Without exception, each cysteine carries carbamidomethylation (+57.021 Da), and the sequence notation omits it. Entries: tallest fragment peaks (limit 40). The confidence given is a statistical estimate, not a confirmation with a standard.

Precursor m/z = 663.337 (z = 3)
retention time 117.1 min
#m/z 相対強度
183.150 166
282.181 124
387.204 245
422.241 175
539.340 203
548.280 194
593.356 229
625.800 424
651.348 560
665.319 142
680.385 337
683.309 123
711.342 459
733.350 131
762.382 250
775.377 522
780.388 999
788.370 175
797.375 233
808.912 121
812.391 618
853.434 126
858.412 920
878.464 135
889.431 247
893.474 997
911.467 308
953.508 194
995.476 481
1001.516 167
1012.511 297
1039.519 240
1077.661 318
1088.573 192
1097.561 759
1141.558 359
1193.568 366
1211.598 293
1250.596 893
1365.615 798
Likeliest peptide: PIAIEVDGPTHFYANSTR, confident, 99%
Chemical formula: C89H134N24O28
Calculated monoisotopic mass: 1986.9799 Da
Intensity explained: 39%
Bond coverage: 10 of 17
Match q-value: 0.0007
Order not shown by the fragments: P1-I2, E5-V6, P9-T10, A14-R18
Matched peaks: a2 (183.150); b3 (282.181); y5 (548.280); y11^2 (625.800); y12^2 (683.309); y6 (711.342); y14-H2O^2 (788.370); y14^2 (797.375); y7 (858.412); y16^2 (889.431); y8 (995.476); y10 (1193.568); y11 (1250.596); y12 (1365.615)

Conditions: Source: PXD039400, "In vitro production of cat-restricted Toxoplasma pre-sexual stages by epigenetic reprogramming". Species listed for the study: Homo sapiens and Toxoplasma gondii RH. Experimental condition: strain: RH AP2XII-1 mAID / AP2XI-2 mAID; material: infected human foreskin fibroblast cells; genotype: AP2XII-1 and AP2XI-2 conditional double knockdown (auxin-inducible degron); treatment: indole-3-acetic acid (AP2 depletion); time: 48 h; medium: DMEM with 10% fetal bovine serum. Proteins were digested with trypsin. For these measurements the instrument was Q Exactive HF.